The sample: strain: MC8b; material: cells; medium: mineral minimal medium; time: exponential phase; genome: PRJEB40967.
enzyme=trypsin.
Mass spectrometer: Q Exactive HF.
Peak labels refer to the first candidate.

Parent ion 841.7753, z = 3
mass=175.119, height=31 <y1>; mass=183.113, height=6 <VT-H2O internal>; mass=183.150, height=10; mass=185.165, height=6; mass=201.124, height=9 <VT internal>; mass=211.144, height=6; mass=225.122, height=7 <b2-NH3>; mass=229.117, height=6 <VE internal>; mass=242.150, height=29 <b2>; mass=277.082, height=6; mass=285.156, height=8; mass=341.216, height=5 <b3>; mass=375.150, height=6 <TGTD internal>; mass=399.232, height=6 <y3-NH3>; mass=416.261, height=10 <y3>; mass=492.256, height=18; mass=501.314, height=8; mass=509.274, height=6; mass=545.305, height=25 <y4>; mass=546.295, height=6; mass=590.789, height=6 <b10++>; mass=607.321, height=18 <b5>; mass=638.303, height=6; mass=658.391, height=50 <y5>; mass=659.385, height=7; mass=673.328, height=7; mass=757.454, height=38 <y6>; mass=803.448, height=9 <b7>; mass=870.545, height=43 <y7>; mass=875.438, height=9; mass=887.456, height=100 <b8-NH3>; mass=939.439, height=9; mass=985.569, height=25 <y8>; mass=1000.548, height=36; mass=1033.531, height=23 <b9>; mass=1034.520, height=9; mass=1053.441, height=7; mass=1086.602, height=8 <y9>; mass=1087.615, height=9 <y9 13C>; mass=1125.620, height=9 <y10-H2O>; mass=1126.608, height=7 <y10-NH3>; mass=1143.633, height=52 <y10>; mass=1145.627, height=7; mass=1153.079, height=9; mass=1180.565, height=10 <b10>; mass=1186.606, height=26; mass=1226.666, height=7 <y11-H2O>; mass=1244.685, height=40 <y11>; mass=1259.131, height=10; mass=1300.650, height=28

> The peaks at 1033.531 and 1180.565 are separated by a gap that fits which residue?
Gap 147.034: methionine (M) with oxidation, residue mass 147.035.

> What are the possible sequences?
* LQVEHPVTEM(ox)VTGTDLVLEQIR - very strong

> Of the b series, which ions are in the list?
b2, b3, b5, b7, b9 and b10.